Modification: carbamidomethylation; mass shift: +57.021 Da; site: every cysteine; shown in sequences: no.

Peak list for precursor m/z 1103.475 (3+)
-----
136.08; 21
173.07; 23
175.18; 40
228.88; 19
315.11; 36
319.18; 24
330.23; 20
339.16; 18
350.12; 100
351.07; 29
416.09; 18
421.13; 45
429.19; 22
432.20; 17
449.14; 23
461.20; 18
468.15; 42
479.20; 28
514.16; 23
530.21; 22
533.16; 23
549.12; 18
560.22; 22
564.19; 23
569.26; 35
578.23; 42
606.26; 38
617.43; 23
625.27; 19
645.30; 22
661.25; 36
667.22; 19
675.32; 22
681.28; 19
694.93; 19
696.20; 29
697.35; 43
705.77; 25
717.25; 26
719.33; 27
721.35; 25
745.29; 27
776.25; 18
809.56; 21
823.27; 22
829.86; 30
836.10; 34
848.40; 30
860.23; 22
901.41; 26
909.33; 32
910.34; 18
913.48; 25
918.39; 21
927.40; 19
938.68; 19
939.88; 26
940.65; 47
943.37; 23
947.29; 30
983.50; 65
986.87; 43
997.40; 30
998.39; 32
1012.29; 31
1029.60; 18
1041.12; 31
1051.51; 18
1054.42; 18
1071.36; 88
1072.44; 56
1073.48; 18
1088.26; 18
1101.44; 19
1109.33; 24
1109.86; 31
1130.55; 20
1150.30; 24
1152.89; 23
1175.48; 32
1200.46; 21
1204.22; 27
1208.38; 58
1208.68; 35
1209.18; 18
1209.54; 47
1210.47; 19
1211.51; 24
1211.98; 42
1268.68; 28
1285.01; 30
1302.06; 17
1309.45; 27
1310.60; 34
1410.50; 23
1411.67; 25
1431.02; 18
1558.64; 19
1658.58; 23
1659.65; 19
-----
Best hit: SDM[Oxidation]VEYFGEQLDGYTFTTHGW[Dioxidation]VQSYGSR [good]
Elemental formula: C146H202N36O51S; Bond coverage: 13 of 27; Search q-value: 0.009; Protein match: 5-methyltetrahydropteroyltriglutamate--homocysteine methyltransferase (metE, Q117R7); Location: 479-506; Protein's organism: Trichodesmium erythraeum; Stretches of unproven order: S1-M3, Y6-F7, G8-L11, G13-Y14, T15-T18, G20-V22, S24-Y25, G26-S27
Peak annotations:
imm. Y 136.08
y1 175.18
y3 319.18
b3 350.12
b3 13C 351.07
b4 449.14
b5-H2O 560.22
y5 569.26
b5 578.23
y6 697.35
y14++ 829.86
b8-H2O 927.40
y16++ 939.88
y17++ 997.40
y9-NH3 or y18++ 1054.42
y9 1071.36
y9 13C 1072.44
y10 1208.38
y21++ 1211.51
b27-H2O++ 1558.64

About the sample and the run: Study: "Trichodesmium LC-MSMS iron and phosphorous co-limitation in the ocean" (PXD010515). The sample is from Trichodesmium erythraeum IMS101. Experimental condition: strain: IMS101. The protease used was trypsin. The instrument in this experiment was Orbitrap Fusion. Fragments were measured at unit resolution, so match them within 0.5 m/z.